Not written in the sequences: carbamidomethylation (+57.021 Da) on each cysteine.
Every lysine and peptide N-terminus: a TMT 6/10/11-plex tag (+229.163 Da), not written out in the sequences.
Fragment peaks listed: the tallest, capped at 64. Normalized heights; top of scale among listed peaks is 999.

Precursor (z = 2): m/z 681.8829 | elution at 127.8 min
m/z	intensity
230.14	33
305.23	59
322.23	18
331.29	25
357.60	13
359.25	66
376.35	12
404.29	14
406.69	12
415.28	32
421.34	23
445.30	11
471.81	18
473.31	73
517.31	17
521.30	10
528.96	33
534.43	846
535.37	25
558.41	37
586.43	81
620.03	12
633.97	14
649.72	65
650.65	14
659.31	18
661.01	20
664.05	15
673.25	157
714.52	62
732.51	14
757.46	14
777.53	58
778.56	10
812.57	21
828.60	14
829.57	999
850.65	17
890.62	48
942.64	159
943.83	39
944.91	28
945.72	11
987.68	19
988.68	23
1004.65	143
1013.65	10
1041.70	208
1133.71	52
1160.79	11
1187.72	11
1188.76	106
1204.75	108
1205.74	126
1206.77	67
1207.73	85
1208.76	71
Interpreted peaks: 421.34 -> y3 +VFR; 534.43 -> y4 +L; 777.53 -> y6 +QD; 890.62 -> y7 +I; 1004.65 -> y8 +N; 359.25 -> b1 +E; 473.31 -> b2 +N; 586.43 -> b3 +I; 714.52 -> b4 +Q; 829.57 -> b5 +D; 942.64 -> b6 +L; 1041.70 -> b7 +V; 1188.76 -> b8 +F; 305.23 -> y2-NH3; 812.57 -> b5-NH3; 331.29 -> a1; 558.41 -> a3; 673.25 -> precursor-H2O^2; 535.37 -> y4 13C; 778.56 -> y6 13C; 943.83 -> b6 13C
Candidate: ENIQDLVFR
Reliability: 0.99
Alternatives: -
Chemical formula: C58[13C]4H100N15[15N]O18 | Theoretical neutral mass: 1361.7506 Da | Share of listed intensity explained: 75% | Backbone bonds with an ion: 8 of 8 | Protein's organism: Homo sapiens | Neutral mass: 1361.751 Da | Residues the ladder does not order: none

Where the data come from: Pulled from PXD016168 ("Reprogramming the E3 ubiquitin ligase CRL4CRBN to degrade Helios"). Material from Homo sapiens was analysed. The sample: run type: fraction series; strain: Jurkat; material: cells; health: T-cell acute lymphoblastic leukemia cell line; time: 4 hours; tmt channels: vehicle (DMSO) x3, ALV1 1 µM, ALV2 1 µM; fraction: 20. Protease used: trypsin. Precursors were fragmented using CID; instrument: Orbitrap Fusion Lumos. MS2 resolution: low (0.5 m/z tolerance).